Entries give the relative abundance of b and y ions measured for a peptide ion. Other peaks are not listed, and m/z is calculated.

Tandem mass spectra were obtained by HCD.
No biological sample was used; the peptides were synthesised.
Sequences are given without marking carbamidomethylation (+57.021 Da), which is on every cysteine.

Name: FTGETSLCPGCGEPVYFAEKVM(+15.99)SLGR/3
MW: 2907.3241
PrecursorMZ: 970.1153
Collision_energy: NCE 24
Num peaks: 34
175.119 2 y1
232.140 3 y2
249.123 14 b2
306.145 2 b3
345.224 1 y3
403.731 2 y7^2+
432.257 2 y4
435.187 14 b4
503.771 2 y9^2+
536.235 9 b5
577.305 3 y10^2+
579.292 3 y5
623.267 5 b6
658.837 4 y11^2+
678.360 4 y6
736.351 13 b7
756.898 12 y13^2+
806.455 3 y7
821.419 2 y14^2+
849.930 7 y15^2+
896.382 20 b8
929.945 4 y16^2+
935.498 3 y8
958.456 14 y17^2+
1006.535 4 y9
1006.982 100 y18^2+
1086.997 38 y19^2+
1143.539 9 y20^2+
1153.603 4 y10
1237.579 7 y22^2+
1316.667 3 y11
1330.611 3 y24^2+
1396.551 2 b13
1512.788 4 y13

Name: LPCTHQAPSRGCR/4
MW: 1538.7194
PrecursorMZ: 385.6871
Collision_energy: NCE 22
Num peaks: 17
175.119 1 y1
211.144 1 b2
244.791 1 y6^3+
305.144 1 b5^2+
356.842 1 y9^3+
366.682 3 y6^2+
369.174 1 b6^2+
390.525 1 y10^3+
402.201 3 y7^2+
404.692 1 b7^2+
443.868 11 y11^3+
466.230 4 y8^2+
476.219 100 y12^3+
534.759 2 y9^2+
585.283 7 y10^2+
609.281 1 b5
665.299 5 y11^2+

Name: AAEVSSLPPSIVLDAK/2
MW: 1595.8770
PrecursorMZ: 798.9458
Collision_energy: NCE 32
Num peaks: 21
143.081 11 b2
147.113 1 y1
218.150 2 y2
272.124 23 b3
333.177 2 y3
371.193 7 b4
446.261 4 y4
458.225 2 b5
470.279 4 y9^2+
545.257 1 b6
545.329 5 y5
658.341 1 b7
658.413 1 y6
745.445 3 y7
763.427 1 y15^2+
842.498 7 y8
939.551 100 y9
1052.635 7 y10
1139.667 7 y11
1226.699 13 y12
1325.767 2 y13

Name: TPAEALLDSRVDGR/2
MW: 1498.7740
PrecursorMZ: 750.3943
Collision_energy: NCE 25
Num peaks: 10
175.119 4 y1
232.140 100 y2
470.225 5 b5
551.304 14 y10^2+
615.826 3 y11^2+
651.344 11 y12^2+
689.369 33 y6
699.870 3 y13^2+
811.420 24 b8
1268.648 91 b12

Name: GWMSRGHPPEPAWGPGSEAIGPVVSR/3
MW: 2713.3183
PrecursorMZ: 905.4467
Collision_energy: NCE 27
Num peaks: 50
175.119 4 y1
244.108 2 b2
262.151 4 y2
361.219 2 y3
406.685 3 b7^2+
455.211 6 b8^2+
503.737 2 b9^2+
557.341 7 y5
568.259 33 b10^2+
584.820 15 y12^2+
613.330 8 y13^2+
614.362 26 y6
616.785 6 b11^2+
618.282 3 b5
652.304 28 b12^2+
675.303 3 b6
706.370 5 y14^2+
727.446 13 y7
745.343 17 b13^2+
773.854 33 b14^2+
790.415 16 y16^2+
798.483 14 y8
812.362 100 b7
822.380 2 b15^2+
850.891 3 b16^2+
894.407 5 b17^2+
903.463 3 y18^2+
909.415 7 b8
927.526 9 y9
951.989 96 y19^2+
958.928 6 b18^2+
994.447 9 b19^2+
1014.558 7 y10
1049.029 1 y21^2+
1050.989 5 b20^2+
1071.579 6 y11
1079.500 4 b21^2+
1135.510 19 b10
1168.632 32 y12
1177.560 1 b23^2+
1225.654 42 y13
1227.095 2 b24^2+
1236.116 2 y24^2+
1303.600 5 b12
1411.733 12 y14
1482.770 2 y15
1489.679 6 b13
1546.701 4 b14
1579.823 9 y16
1805.918 1 y18

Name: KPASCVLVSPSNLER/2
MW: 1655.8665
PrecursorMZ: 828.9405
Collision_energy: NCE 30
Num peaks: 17
175.119 23 y1
226.155 24 b2
297.192 11 b3
384.224 9 b4
544.255 9 b5
643.323 26 b6
715.373 46 y6
756.407 26 b7
764.893 52 y14^2+
802.405 100 y7
855.476 48 b8
901.474 54 y8
942.508 14 b9
1014.558 67 y9
1113.626 25 y10
1360.689 31 y12
1528.779 14 y14

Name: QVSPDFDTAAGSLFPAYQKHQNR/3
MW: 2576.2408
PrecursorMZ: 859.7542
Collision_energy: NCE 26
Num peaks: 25
228.134 43 b2
277.643 5 y4^2+
315.166 28 b3
417.220 7 y3
487.252 4 y7^2+
554.279 16 y4
571.297 30 y9^2+
644.831 18 y10^2+
682.374 5 y5
744.889 8 y12^2+
773.400 29 y13^2+
808.918 30 y14^2+
810.433 11 y6
844.437 22 y15^2+
894.961 31 y16^2+
952.474 47 y17^2+
973.496 4 y7
1026.008 32 y18^2+
1083.522 15 y19^2+
1132.048 100 y20^2+
1141.586 41 y9
1175.564 96 y21^2+
1225.098 4 y22^2+
1288.655 12 y10
1545.792 6 y13

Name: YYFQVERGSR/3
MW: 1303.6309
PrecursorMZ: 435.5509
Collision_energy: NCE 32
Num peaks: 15
175.119 6 y1
238.140 6 y4^2+
262.151 1 y2
302.662 1 y5^2+
319.172 4 y3
327.134 2 b2
352.196 5 y6^2+
416.225 13 y7^2+
475.274 2 y4
489.759 100 y8^2+
571.291 54 y9^2+
604.316 1 y5
703.385 1 y6
831.443 1 y7
986.473 1 b7

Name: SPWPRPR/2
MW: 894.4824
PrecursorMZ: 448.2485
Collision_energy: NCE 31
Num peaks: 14
175.119 58 y1
185.092 51 b2
263.166 35 y4^2+
272.172 22 y2
356.206 51 y5^2+
361.193 2 b6^2+
371.171 23 b3
404.732 79 y6^2+
428.273 3 y3
468.224 2 b4
525.326 100 y4
624.325 8 b5
711.405 32 y5
808.458 1 y6

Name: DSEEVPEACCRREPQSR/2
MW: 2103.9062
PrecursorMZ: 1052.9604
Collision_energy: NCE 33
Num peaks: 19
175.119 17 y1
262.151 7 y2
332.109 5 b3
461.151 29 b4
487.262 68 y4
544.773 5 y8^2+
560.220 10 b5
616.305 18 y5
660.306 28 y10^2+
772.406 7 y6
773.354 9 y12^2+
809.833 13 b13^2+
822.888 25 y13^2+
857.352 6 b8
887.410 16 y14^2+
922.389 6 b15^2+
951.931 12 y15^2+
965.905 48 b16^2+
995.447 100 y16^2+

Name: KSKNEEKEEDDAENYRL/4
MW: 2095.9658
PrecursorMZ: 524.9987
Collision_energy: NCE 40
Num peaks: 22
132.102 5 y1
216.134 12 b2
288.203 18 y2
344.229 5 b3
406.526 2 b10^3+
422.730 3 b7^2+
444.869 3 b11^3+
451.266 46 y3
487.251 5 b8^2+
551.772 13 b9^2+
565.309 100 y4
587.315 4 b5
609.286 21 b10^2+
666.799 24 b11^2+
694.352 43 y5
702.318 8 b12^2+
716.357 9 b6
765.389 7 y6
844.452 5 b7
880.416 2 y7
973.495 2 b8
1102.537 2 b9

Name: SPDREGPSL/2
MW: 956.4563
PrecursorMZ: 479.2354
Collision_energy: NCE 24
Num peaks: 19
132.102 25 y1
185.092 19 b2
219.134 4 y2
300.119 6 b3
316.187 27 y3
321.646 5 b6^2+
370.172 42 b7^2+
373.208 12 y4
413.688 80 b8^2+
435.719 100 y8^2+
456.220 26 b4
502.251 5 y5
585.263 20 b5
642.284 57 b6
658.352 10 y6
739.337 4 b7
773.379 52 y7
826.369 53 b8
870.432 9 y8